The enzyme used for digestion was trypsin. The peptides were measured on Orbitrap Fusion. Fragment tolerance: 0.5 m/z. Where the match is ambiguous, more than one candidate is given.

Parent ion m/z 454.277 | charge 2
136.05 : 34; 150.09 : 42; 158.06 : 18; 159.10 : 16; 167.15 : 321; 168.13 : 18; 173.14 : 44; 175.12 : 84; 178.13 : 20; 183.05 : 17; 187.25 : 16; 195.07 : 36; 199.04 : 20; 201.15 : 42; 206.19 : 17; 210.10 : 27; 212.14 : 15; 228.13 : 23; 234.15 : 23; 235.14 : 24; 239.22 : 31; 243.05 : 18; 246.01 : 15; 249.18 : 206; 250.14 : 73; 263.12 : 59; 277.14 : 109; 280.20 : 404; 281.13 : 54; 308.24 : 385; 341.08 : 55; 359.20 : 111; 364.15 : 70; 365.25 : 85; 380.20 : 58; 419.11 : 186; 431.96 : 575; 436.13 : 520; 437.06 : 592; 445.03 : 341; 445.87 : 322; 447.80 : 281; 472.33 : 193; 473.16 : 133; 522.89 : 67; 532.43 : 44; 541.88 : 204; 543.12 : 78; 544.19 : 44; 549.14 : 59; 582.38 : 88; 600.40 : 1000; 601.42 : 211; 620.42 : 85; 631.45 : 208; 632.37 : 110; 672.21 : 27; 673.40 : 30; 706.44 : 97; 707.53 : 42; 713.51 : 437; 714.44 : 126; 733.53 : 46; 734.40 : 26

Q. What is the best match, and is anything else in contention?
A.
- LGHQLIAR: confident

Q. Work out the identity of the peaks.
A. 175.12 is y(1)+ | 359.20 is y(3)+ | 472.33 is y(4)+ | 600.40 is y(5)+ | 308.24 is b(3)+ | 436.13 is b(4)+ | 733.53 is b(7)+ | 228.13 is y(2)-H2O+ | 582.38 is y(5)-H2O+ | 280.20 is a(3)+ | 445.03 is precursor-H2O++ | 601.42 is y(5)+ M+1 | 734.40 is b(7)+ M+1